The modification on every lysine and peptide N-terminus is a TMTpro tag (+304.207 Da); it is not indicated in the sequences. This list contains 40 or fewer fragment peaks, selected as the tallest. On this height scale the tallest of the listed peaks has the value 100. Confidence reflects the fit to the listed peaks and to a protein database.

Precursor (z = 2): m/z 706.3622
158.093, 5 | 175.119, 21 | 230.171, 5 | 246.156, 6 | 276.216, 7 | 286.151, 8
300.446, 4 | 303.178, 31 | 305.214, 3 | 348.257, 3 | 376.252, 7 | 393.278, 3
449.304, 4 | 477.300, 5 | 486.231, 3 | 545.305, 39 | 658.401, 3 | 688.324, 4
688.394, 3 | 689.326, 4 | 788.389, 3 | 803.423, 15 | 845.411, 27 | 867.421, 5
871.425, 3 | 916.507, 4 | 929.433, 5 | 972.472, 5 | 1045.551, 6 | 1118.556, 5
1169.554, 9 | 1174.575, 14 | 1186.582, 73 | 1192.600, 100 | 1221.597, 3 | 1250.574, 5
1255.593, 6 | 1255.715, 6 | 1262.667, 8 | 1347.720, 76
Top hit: ATM[Oxidation]QDLEQR
Estimated confidence: 99%
Mass error: +0.1 ppm
Intensity explained: 31%
Organism: Homo sapiens
Observed mass: 1410.710 Da
Order not shown by the fragments: Q4-D5, L6-E7
Fragment ions: 158.09 is y1-NH3, 175.12 is y1, 286.15 is y2-NH3, 303.18 is y2, 305.21 is tag ion, 348.26 is a1, 376.25 is b1, 449.30 is a2, 477.30 is b2, 545.31 is y4, 688.39 is b4-CH4SO, 788.39 is y6, 803.42 is b5-CH4SO, 867.42 is b5, 871.43 is y7-CH4SO, 916.51 is b6-CH4SO, 972.47 is y8-CH4SO, 1045.55 is b7-CH4SO

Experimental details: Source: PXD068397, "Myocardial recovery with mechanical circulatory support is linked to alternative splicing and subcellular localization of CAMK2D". The sample was taken from Homo sapiens. The digesting enzyme was trypsin. Instrument for these spectra: Q Exactive HF-X. Charge deconvolution was applied to those fragments whose charge was readable.